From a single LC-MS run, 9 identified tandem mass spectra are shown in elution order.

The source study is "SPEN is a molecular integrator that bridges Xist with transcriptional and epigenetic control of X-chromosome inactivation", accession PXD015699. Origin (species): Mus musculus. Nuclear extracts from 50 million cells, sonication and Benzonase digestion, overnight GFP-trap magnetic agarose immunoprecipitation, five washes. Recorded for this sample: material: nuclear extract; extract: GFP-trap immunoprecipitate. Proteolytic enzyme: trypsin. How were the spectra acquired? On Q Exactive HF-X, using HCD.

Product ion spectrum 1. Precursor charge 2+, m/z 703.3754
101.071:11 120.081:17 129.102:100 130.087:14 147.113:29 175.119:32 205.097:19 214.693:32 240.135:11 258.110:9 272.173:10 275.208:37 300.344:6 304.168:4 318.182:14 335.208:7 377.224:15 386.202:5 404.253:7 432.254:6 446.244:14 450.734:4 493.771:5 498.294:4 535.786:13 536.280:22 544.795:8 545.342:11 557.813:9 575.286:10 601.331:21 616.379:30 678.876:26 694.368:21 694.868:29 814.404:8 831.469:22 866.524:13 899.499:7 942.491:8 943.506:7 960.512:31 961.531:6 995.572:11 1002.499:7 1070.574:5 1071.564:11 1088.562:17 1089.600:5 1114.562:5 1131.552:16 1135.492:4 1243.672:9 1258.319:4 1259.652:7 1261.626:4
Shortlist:
- FGIQEKGNQEKK: 0.99
Matched intensity: 64%
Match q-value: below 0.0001
Stretches of unproven order: F1-G2, K6-Q9
Assigned peaks: {"y1+ +K": 147.113, "y2+ +K": 275.208, "y3+ +E": 404.253, "y7+": 831.469, "y8+ +E": 960.512, "y9+ +Q": 1088.562, "y9++": 544.795, "y10++ +I": 601.331, "b2+ +FG": 205.097, "b3+ +I": 318.182, "b4+ +Q": 446.244, "b5+ +E": 575.286, "b9+": 1002.499, "b10+ +E": 1131.552, "b11+ +K": 1259.652, "y1-H2O+": 129.102, "y1-NH3+": 130.087, "y8-H2O+": 942.491, "y9-H2O+": 1070.574, "y9-NH3+": 1071.564, "y9-H2O++": 535.786, "y9-NH3++": 536.280, "prec-H2O++": 694.368, "prec-NH3++": 694.868, "int(QE)": 258.110, "int(QEK)": 386.202, "immonium Q": 101.071, "immonium F": 120.081}

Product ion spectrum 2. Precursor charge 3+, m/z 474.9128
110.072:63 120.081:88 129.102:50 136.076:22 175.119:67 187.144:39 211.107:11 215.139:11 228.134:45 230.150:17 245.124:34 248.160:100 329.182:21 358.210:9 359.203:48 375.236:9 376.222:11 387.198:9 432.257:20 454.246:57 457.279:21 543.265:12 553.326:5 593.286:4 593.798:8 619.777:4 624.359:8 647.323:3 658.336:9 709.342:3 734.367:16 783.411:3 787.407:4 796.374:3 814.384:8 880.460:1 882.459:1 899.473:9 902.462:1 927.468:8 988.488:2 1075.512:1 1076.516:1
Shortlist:
- RWEAPSSLHPSR: 0.99
Matched intensity: 30%
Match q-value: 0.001
Stretches of unproven order: R1-A4, P10-S11
Assigned peaks: {"y1+ +R": 175.119, "y3+ +PS": 359.203, "y7+": 783.411, "y8+ +P": 880.460, "b4+": 543.265, "b7+ +PSS": 814.384, "b8+ +L": 927.468, "y2-NH3+": 245.124, "b6-H2O+": 709.342, "b7-H2O+": 796.374, "a8+": 899.473, "immonium H": 110.072}

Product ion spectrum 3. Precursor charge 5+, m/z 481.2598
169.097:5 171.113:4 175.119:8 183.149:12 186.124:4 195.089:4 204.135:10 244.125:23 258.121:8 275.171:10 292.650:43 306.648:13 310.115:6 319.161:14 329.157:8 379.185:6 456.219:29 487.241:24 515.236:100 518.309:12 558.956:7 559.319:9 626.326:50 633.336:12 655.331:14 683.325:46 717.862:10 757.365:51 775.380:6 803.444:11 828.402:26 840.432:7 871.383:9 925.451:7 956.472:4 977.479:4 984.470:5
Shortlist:
- AAKPLPFKDPNFVHSGHGGAVAGK: 0.90
Matched intensity: 10%
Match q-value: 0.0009
Stretches of unproven order: A1-K8, P10-V13, S15-H17, G18-V21, G23-K24
Assigned peaks: {"y2+ +GK": 204.135, "y3+ +A": 275.171, "y7+": 559.319, "y10+ +SGH": 840.432, "y11+ +H": 977.479, "y15++": 717.862, "y16++ +D": 775.380, "y2-H2O+": 186.124}
Likely also present: RDGWPAMGIHGDK (3+), giving y3+ 319.161, b3+ 329.157, y4+ 456.219, b4+ 515.236, y6+ 626.326, b6+ 683.325, y7+ 757.365, y8+ 828.402, b8+ 871.383, y9+ 925.451, b9+ 984.470

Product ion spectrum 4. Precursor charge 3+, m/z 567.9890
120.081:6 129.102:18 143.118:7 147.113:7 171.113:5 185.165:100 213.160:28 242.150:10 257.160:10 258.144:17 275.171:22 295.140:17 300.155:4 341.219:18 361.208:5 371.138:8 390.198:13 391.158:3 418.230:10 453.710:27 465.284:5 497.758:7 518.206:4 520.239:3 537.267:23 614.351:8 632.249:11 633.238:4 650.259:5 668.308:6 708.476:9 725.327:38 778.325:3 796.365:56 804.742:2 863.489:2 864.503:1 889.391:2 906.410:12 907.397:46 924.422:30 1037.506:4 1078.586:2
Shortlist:
- GLEVPKPAAPQPVPSSK: 0.90
Matched intensity: 10%
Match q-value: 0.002
Stretches of unproven order: G1-L2, V4-K6, P7-Q11, P12-V13, P14-S16
Assigned peaks: {"y1+ +K": 147.113, "y4+ +PSS": 418.230, "y6+ +PV": 614.351, "y11+": 1078.586, "b2+ +GL": 171.113, "b3+ +E": 300.155, "y1-H2O+": 129.102, "a2+": 143.118}
Likely also present: VIQAGMFDQK (2+), giving b2+ 213.160, y2+ 275.171, b3+ 341.219, y3+ 390.198, y4+ 537.267, y5+ 668.308, y6+ 725.327, y7+ 796.365, y8+ 924.422, y9+ 1037.506

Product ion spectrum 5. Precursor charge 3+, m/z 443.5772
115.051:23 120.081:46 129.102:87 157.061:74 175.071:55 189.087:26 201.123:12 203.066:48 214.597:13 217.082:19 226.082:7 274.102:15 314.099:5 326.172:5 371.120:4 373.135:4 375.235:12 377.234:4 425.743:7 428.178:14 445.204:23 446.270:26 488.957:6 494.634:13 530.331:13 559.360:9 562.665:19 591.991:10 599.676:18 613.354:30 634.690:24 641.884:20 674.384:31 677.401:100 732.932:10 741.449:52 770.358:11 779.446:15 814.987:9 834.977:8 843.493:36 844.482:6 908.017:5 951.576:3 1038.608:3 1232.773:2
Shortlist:
- KSDNPLDIAVTR: 0.90
Matched intensity: 13%
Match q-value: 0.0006
Stretches of unproven order: K1-N4, P5-L6, V10-R12
Assigned peaks: {"y3+ +VTR": 375.235, "y4+ +A": 446.270, "y5+ +I": 559.360, "y6+ +D": 674.384, "b4+": 445.204, "b7+ +PLD": 770.358, "b4-NH3+": 428.178}

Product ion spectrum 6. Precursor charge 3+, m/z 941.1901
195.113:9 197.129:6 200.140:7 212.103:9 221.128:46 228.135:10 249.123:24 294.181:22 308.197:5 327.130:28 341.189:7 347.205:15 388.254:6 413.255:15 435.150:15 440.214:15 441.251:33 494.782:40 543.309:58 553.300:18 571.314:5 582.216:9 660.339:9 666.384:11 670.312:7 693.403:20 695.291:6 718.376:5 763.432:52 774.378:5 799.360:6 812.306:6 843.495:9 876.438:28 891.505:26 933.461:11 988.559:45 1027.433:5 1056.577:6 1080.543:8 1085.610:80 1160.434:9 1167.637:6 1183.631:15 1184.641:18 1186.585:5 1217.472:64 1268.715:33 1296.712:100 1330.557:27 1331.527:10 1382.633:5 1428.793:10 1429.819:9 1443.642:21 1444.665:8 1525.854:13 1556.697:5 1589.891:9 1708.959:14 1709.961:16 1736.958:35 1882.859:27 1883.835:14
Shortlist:
- (pyro)-QGPPRPPYPPLLPPVFPPPTPPPQVR: 0.90
Matched intensity: 60%
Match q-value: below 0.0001
Stretches of unproven order: Q1-Y8, P9-L11, P19-T20, P21-R26
Assigned peaks: {"y6+": 693.403, "y6++": 347.205, "y8+ +PT": 891.505, "y9+ +P": 988.559, "y9++": 494.782, "y10+ +P": 1085.610, "y10++": 543.309, "y12++ +VF": 666.384, "y13+ +P": 1428.793, "y14+ +P": 1525.854, "y14++": 763.432, "b8+": 876.438, "b11+ +PPL": 1183.631, "b12+ +L": 1296.712, "b15+ +PPV": 1589.891, "b16+ +F": 1736.958, "b20-NH3++": 1056.577, "a12+": 1268.715, "a16+": 1708.959, "int(PP)": 195.113, "int(PV)": 197.129, "int(QV-CO)": 200.140, "int(QV)": 228.135, "int(PPV)": 294.181, "int(PPL)": 308.197, "int(PPVF)": 441.251, "b11+ M+1": 1184.641, "a16+ M+1": 1709.961}

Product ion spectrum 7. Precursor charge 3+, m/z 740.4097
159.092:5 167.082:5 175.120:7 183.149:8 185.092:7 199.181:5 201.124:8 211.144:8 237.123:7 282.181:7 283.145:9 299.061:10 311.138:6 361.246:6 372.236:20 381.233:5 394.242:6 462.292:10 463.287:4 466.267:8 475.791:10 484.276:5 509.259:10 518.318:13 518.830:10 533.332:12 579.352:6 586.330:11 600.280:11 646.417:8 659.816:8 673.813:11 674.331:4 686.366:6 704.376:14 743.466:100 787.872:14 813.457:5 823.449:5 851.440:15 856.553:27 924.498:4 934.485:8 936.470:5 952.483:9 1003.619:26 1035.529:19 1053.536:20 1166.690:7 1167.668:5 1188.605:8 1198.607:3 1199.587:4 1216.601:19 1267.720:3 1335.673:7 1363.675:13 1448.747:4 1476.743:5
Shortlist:
- ETRLGFFTTYFLPLATTLK: 0.99
Matched intensity: 71%
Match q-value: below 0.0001
Stretches of unproven order: E1-F6, T17-K19
Assigned peaks: {"y3+ +TLK": 361.246, "y4+ +T": 462.292, "y5+ +A": 533.332, "y6+ +L": 646.417, "y7+ +P": 743.466, "y7++": 372.236, "y8+ +L": 856.553, "y9+ +F": 1003.619, "y10+ +Y": 1166.690, "y11+ +T": 1267.720, "b6+": 704.376, "b7+ +F": 851.440, "b8+ +T": 952.483, "b9+ +T": 1053.536, "b10+ +Y": 1216.601, "b11+ +F": 1363.675, "b12+ +L": 1476.743, "y14-NH3++": 823.449, "b6-H2O+": 686.366, "b8-H2O+": 934.485, "b9-H2O+": 1035.529, "b10-H2O+": 1198.607, "b10-NH3+": 1199.587, "b10-NH3++": 600.280, "b11-NH3++": 673.813, "a8+": 924.498, "a10+": 1188.605, "a11+": 1335.673, "int(LP-CO)": 183.149, "int(LP)": 211.144, "int(PLA)": 282.181, "int(YF-CO)": 283.145, "int(YF)": 311.138, "int(PLATT)": 484.276}

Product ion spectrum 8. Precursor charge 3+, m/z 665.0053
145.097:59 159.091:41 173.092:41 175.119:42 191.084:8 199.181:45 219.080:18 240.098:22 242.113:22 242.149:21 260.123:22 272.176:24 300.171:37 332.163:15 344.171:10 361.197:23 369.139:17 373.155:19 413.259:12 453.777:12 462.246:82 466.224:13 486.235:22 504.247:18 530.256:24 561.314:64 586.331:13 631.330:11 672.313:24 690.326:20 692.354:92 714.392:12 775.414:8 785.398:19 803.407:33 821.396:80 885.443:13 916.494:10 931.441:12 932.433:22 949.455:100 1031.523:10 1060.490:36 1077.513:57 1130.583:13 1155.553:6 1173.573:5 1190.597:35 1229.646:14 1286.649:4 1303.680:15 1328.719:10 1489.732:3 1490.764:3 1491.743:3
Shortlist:
- TASMLWLLQQEMVTWR: 0.99
Matched intensity: 85%
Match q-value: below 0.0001
Stretches of unproven order: T1-A2, M4-L5
Assigned peaks: {"y1+ +R": 175.119, "y2+ +W": 361.197, "y3+ +T": 462.246, "y4+ +V": 561.314, "y5+ +M": 692.354, "y6+ +E": 821.396, "y7+ +Q": 949.455, "y8+ +Q": 1077.513, "y9+ +L": 1190.597, "y10+ +L": 1303.680, "b2+ +TA": 173.092, "b3+ +S": 260.123, "b5+ +ML": 504.247, "b6+ +W": 690.326, "b7+ +L": 803.407, "b8+ +L": 916.494, "y2-NH3+": 344.171, "y7-H2O+": 931.441, "y7-NH3+": 932.433, "y7-H2O++": 466.224, "y8-NH3+": 1060.490, "y8-H2O++": 530.256, "y9-NH3+": 1173.573, "y10-NH3+": 1286.649, "b3-H2O+": 242.113, "b4-H2O+": 373.155, "b5-H2O+": 486.235, "b6-H2O+": 672.313, "b7-H2O+": 785.398, "a2+": 145.097, "a7+": 775.414, "int(SM-CO)": 191.084, "int(SM)": 219.080, "int(LQ)": 242.149, "int(LW-CO)": 272.176, "int(LW)": 300.171, "int(SML)": 332.163, "immonium W": 159.091}

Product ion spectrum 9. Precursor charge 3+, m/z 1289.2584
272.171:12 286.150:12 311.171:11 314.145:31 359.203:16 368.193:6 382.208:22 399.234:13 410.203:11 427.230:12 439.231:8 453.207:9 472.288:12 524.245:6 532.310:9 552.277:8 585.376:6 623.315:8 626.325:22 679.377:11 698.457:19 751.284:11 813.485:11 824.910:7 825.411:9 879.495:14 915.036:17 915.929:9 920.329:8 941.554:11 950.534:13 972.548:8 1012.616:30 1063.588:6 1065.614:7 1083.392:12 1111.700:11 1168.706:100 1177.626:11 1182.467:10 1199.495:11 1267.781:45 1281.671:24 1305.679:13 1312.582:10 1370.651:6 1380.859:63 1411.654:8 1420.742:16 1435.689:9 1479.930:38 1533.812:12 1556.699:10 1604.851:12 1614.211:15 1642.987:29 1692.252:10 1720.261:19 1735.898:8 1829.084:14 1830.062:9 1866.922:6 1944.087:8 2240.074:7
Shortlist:
- AGNALGGVDNEEEEELGDEAMMALDQNLASLFKEQK: 0.90
Matched intensity: 22%
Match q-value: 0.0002
Stretches of unproven order: A1-A4, G6-A20, D25-L28, S30-L31, K33-K36
Assigned peaks: {"y4+": 532.310, "y5+ +F": 679.377, "y7+ +SL": 879.495, "y8+ +A": 950.534, "y12+": 1420.742, "y13+ +L": 1533.812, "y14+ +A": 1604.851, "y15+ +M": 1735.898, "y16+ +M": 1866.922, "y31++": 1720.261, "b4+": 314.145, "b5+ +L": 427.230, "b5-NH3+": 410.203, "b7-NH3+": 524.245, "b8-NH3+": 623.315, "a4+": 286.150, "a5+": 399.234}